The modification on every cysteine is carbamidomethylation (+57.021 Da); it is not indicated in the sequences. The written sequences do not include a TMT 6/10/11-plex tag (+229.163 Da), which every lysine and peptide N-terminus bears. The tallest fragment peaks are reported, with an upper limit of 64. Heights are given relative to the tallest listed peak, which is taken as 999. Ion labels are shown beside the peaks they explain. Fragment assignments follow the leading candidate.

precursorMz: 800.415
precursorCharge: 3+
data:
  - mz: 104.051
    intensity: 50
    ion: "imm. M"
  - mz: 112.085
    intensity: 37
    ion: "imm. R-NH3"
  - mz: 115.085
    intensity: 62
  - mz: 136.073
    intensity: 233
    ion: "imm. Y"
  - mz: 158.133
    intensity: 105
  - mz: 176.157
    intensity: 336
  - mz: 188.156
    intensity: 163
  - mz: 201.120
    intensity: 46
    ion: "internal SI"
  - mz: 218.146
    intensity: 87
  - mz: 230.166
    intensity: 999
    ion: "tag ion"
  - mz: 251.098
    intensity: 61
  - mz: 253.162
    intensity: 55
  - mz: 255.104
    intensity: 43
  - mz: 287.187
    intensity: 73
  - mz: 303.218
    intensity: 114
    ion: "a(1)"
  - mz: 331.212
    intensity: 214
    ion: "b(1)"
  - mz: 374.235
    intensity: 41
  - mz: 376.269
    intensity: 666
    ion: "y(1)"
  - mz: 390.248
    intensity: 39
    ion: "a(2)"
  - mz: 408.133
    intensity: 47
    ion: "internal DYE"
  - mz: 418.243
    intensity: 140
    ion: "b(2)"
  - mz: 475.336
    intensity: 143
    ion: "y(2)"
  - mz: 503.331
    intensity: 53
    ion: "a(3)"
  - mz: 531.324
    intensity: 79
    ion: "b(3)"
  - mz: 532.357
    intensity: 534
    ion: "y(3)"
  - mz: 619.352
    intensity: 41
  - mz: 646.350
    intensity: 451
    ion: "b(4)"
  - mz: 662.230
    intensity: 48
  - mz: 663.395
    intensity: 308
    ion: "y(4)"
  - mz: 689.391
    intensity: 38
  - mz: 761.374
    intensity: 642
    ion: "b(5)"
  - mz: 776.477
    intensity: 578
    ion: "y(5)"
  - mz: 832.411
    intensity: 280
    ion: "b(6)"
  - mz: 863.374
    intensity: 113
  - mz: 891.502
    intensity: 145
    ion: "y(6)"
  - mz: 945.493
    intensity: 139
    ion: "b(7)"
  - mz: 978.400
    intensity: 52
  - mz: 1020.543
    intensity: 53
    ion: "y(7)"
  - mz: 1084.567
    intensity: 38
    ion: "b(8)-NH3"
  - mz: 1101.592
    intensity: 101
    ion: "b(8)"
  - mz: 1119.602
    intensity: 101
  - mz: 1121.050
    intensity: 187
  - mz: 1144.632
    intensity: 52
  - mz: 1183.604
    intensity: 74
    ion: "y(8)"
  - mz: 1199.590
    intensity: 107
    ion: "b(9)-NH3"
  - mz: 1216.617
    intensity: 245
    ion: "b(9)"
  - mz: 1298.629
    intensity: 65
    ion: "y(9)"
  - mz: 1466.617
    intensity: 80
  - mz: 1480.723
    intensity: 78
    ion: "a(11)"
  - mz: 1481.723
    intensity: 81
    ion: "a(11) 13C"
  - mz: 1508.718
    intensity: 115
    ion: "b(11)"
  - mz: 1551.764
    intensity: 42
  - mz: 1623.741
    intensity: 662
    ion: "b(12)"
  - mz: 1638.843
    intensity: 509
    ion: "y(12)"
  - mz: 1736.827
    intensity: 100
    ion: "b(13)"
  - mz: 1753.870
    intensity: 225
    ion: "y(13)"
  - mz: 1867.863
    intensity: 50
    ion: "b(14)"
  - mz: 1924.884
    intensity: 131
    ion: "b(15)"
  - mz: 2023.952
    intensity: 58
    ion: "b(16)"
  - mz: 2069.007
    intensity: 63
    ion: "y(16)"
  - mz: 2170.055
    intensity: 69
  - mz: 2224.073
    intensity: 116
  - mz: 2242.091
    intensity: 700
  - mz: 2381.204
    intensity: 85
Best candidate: TSIDDALRDYEDLMGVK (0.90)
Elemental formula: C98[13C]8H173N23[15N]2O35S
Calculated monoisotopic mass: 2398.2456 Da
From protein: Lamin (NEMVEDRAFT_v1g170348, A7SGD1)
Location: 362-378
Observed mass: 2398.223 Da

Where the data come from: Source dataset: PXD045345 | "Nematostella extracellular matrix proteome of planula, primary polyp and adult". The analysed material came from Nematostella vectensis. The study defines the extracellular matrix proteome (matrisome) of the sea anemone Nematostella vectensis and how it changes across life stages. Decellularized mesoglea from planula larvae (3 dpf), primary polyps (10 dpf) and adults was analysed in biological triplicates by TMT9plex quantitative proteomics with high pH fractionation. Conditions of this sample: material: decellularized mesoglea (extracellular matrix). The sample was digested using trypsin. Mass spectrometer: Q Exactive.